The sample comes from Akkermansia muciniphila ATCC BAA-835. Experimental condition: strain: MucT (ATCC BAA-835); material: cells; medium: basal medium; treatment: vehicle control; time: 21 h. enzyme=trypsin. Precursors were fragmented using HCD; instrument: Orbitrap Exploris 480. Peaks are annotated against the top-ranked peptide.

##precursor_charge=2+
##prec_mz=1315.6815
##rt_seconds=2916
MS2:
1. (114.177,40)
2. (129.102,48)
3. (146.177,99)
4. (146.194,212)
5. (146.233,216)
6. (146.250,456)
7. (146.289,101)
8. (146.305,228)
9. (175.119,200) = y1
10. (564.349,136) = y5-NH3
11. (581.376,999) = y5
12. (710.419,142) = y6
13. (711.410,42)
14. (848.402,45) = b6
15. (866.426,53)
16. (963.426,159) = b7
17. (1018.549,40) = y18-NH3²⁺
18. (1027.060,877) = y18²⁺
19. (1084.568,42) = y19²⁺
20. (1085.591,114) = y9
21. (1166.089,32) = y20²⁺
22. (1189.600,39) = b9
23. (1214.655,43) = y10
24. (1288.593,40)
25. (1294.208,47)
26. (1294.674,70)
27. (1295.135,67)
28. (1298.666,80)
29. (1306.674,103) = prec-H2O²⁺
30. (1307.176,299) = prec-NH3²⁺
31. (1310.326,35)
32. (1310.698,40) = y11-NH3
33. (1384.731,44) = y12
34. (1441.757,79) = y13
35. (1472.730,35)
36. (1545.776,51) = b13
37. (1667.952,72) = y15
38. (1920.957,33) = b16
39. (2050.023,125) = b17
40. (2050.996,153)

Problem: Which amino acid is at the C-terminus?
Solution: Arginine, written R.

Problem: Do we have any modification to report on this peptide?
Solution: The answer is no.

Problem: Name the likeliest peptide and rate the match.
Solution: WLYDNRDLIGGLEFVEEPPVLR
Probability: 99%

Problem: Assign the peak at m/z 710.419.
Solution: The signal at m/z 710.419 is annotated y6: the last 6 residues (EPPVLR), charge 1+.

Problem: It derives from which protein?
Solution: Tryptophanase (Amuc_1995, B2UP35), residues 438 to 459.